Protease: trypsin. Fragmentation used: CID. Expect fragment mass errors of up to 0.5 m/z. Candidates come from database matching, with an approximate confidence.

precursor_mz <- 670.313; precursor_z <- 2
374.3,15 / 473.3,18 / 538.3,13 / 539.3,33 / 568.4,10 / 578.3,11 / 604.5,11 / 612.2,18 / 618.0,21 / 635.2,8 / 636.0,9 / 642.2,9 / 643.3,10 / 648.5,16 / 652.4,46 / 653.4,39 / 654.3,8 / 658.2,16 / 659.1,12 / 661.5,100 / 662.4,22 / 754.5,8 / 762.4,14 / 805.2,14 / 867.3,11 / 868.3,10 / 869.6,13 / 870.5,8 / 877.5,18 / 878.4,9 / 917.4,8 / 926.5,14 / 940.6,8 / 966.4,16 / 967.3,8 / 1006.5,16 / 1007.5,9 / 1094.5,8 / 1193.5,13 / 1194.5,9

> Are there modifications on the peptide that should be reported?
No, none to report.

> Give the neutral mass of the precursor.
Neutral mass = 2 × (m/z − 1.00728) = 1338.611 Da.

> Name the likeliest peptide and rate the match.
GFEEDTGMVQVK
Reliability: 99%

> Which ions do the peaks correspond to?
{"y(3)": 374.3, "y(4)": 473.3, "y(10)++": 568.4, "b(5)": 578.3, "y(7)": 762.4, "b(8)": 867.3, "y(8)": 877.5, "y(8) isotope": 878.4, "b(9)": 966.4, "b(9) isotope": 967.3, "y(9)": 1006.5, "y(9) isotope": 1007.5, "b(10)": 1094.5, "b(11)": 1193.5, "b(11) isotope": 1194.5}

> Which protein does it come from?
Scaffold protein Nfu/NifU N-terminal domain-containing protein (CHLRE_12g504150v5, A0A2K3D318), residues 204 to 215.

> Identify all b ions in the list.
b5, b8, b9, b10 and b11.

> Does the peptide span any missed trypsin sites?
Count: 0.

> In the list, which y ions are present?
y3, y4, y7, y8, y9 and y10.